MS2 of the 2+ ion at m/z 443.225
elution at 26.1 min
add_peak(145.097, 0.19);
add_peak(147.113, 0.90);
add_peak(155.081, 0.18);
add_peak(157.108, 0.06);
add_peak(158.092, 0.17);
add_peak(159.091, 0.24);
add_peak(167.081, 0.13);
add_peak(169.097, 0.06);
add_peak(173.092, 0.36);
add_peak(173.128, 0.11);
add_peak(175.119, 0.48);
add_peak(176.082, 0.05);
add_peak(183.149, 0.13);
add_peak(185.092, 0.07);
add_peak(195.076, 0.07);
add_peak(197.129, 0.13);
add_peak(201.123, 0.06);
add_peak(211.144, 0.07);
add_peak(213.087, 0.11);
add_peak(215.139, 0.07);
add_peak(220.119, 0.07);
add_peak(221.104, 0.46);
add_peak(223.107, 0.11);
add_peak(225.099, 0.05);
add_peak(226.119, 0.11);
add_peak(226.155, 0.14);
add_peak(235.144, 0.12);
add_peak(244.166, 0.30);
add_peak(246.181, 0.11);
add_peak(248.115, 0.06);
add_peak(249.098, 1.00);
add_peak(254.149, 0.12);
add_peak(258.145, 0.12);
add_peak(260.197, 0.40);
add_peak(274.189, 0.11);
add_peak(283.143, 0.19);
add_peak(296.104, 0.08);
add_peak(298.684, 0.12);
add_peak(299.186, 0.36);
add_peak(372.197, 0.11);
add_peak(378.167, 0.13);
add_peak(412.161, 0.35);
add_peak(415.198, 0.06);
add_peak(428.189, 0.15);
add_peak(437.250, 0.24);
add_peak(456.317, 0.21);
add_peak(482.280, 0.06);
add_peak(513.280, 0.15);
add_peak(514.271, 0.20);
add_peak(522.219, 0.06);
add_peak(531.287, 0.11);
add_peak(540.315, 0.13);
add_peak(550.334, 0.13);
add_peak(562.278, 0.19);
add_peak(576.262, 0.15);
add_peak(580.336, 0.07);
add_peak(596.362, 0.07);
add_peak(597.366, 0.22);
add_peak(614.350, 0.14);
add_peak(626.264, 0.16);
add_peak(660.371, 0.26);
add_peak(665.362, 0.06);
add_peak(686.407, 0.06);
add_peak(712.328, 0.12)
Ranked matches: {"(pyro)-QHYVDLK": 0.85}
Modified residues: cyclisation to pyroglutamate on the N-terminus
Backbone bonds with an ion: 4 of 6
Source protein: Nucleoside diphosphate kinase (NME2, A0A9L0SKQ6)
Position in protein: 313-319
Measured neutral mass: 884.435 Da
Order not fixed by the main ion series: Q1-H2, V4-D5
Fragment annotation: y1 = 147.113, a2 = 221.104, b2 = 249.098, y2 = 260.197, int. YVD = 378.167, b3 = 412.161, b5 = 626.264

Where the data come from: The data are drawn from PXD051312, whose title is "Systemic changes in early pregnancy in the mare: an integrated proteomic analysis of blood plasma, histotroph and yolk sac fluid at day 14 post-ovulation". The sample analysed here came from Equus caballus. Protein digestion was performed with trypsin. Method used for fragmentation: HCD.